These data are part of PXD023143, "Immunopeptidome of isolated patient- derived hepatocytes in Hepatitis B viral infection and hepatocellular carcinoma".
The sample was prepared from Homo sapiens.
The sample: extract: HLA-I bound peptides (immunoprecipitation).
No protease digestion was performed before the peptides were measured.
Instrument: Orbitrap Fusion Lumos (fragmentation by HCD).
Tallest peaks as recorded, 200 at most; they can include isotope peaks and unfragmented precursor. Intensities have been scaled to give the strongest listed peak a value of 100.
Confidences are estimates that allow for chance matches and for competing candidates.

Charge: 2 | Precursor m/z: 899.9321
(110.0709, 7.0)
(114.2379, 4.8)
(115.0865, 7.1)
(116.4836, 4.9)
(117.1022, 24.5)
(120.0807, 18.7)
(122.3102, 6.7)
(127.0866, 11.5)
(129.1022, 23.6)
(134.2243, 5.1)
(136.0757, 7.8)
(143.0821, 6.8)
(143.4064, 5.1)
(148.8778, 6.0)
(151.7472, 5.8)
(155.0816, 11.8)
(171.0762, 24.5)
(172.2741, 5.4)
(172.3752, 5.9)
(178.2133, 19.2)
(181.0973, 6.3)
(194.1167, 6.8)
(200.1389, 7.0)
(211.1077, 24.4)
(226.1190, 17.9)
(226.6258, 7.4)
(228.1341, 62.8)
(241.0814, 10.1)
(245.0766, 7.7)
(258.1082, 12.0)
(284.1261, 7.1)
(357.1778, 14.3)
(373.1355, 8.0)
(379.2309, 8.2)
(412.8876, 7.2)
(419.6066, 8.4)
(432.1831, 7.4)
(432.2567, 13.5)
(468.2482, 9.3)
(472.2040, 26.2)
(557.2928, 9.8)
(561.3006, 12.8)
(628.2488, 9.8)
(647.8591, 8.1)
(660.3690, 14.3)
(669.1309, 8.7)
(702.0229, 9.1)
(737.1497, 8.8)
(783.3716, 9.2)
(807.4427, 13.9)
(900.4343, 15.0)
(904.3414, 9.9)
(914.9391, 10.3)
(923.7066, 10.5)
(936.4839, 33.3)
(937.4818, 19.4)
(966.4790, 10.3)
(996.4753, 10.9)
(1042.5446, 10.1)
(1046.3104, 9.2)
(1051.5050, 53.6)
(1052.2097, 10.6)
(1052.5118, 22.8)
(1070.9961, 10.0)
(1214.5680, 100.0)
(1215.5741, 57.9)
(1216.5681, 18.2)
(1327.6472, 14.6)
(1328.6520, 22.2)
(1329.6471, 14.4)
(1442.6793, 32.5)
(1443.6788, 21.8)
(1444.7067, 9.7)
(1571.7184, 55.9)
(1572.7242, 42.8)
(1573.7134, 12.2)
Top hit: VQEDIYDEFVERSVA
How sure: confident
Also possible: -
Modifications: none
Formula: C79H119N19O29
Mass error: +4.2 ppm
Share of listed intensity explained: 61%
Backbone bonds with an ion: 10 of 14
Measured neutral mass: 1797.850 Da
Marked peaks:
120.08	immonium F
136.08	immonium Y
200.14	a2
211.11	b2-NH3
228.13	b2
245.08	int ED
258.11	int QE
357.18	b3
373.14	int QED
432.26	y4
472.20	b4
561.30	y5
660.37	y6
807.44	y7
936.48	y8
937.48	y8 13C
1051.51	y9
1052.51	y9 13C
1214.57	y10
1215.57	y10 13C
1216.57	y10 13C2
1327.65	y11
1328.65	y11 13C
1329.65	y11 13C2
1442.68	y12
1443.68	y12 13C
1571.72	y13
1572.72	y13 13C